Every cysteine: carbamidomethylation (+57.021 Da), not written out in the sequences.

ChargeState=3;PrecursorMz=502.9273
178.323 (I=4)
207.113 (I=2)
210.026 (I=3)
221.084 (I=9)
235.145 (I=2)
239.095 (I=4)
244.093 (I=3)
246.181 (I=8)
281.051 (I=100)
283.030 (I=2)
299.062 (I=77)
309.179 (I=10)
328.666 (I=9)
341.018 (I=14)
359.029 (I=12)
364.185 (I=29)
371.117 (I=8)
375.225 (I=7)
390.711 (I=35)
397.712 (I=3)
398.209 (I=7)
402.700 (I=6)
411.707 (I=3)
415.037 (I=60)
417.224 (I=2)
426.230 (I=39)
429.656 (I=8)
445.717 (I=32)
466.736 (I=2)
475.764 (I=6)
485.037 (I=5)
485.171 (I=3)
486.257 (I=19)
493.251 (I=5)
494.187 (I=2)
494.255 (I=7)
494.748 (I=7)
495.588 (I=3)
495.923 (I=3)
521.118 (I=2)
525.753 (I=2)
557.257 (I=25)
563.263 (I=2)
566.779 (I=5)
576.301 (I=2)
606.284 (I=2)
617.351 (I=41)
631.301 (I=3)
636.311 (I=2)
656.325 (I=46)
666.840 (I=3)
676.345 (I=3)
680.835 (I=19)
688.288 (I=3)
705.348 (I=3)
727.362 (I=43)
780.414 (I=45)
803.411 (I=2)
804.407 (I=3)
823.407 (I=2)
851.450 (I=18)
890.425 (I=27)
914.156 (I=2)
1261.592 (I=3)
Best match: DQEALVAYLEEVK
Certainty: 99%
Also possible: none
Precursor error: -0.8 ppm | Matched intensity: 43% | Bonds covered: 7 of 12 | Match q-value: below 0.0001 | Residues the ladder does not order: D1-Q2, E3-L5, L9-E10, V12-K13
Peaks accounted for:
178.323 (I=4) (n/a)
207.113 (I=2) (n/a)
210.026 (I=3) (n/a)
221.084 (I=9) (n/a)
235.145 (I=2) (n/a)
239.095 (I=4) (n/a)
244.093 (I=3) (b2)
246.181 (I=8) (y2)
281.051 (I=100) (n/a)
283.030 (I=2) (n/a)
299.062 (I=77) (n/a)
309.179 (I=10) (y5 2+)
328.666 (I=9) (n/a)
341.018 (I=14) (n/a)
359.029 (I=12) (n/a)
364.185 (I=29) (n/a)
371.117 (I=8) (n/a)
375.225 (I=7) (y3)
390.711 (I=35) (y6 2+)
397.712 (I=3) (n/a)
398.209 (I=7) (n/a)
402.700 (I=6) (n/a)
411.707 (I=3) (n/a)
415.037 (I=60) (n/a)
417.224 (I=2) (y7-H2O 2+)
426.230 (I=39) (y7 2+)
429.656 (I=8) (n/a)
445.717 (I=32) (n/a)
466.736 (I=2) (n/a)
475.764 (I=6) (y8 2+)
485.037 (I=5) (n/a)
485.171 (I=3) (n/a)
486.257 (I=19) (y4-H2O)
493.251 (I=5) (n/a)
494.187 (I=2) (n/a)
494.255 (I=7) (n/a)
494.748 (I=7) (n/a)
495.588 (I=3) (n/a)
495.923 (I=3) (n/a)
521.118 (I=2) (n/a)
525.753 (I=2) (n/a)
557.257 (I=25) (b5)
563.263 (I=2) (n/a)
566.779 (I=5) (n/a)
576.301 (I=2) (n/a)
606.284 (I=2) (n/a)
617.351 (I=41) (y5)
631.301 (I=3) (n/a)
636.311 (I=2) (n/a)
656.325 (I=46) (b6)
666.840 (I=3) (n/a)
676.345 (I=3) (n/a)
680.835 (I=19) (n/a)
688.288 (I=3) (n/a)
705.348 (I=3) (n/a)
727.362 (I=43) (b7)
780.414 (I=45) (y6)
803.411 (I=2) (n/a)
804.407 (I=3) (n/a)
823.407 (I=2) (n/a)
851.450 (I=18) (y7)
890.425 (I=27) (b8)
914.156 (I=2) (n/a)
1261.592 (I=3) (b11)

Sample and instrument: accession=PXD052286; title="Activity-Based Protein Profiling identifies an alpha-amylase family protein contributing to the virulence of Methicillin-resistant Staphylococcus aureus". Organism: Staphylococcus aureus. Sample conditions: strain: USA300 JE2; material: cells; medium: tryptic soy agar with 100 mM MgCl2; time: 24 h growth; extract: streptavidin enrichment of probe-labelled proteins. Proteolytic enzyme: trypsin. How were the spectra acquired? On LTQ Orbitrap, using CID.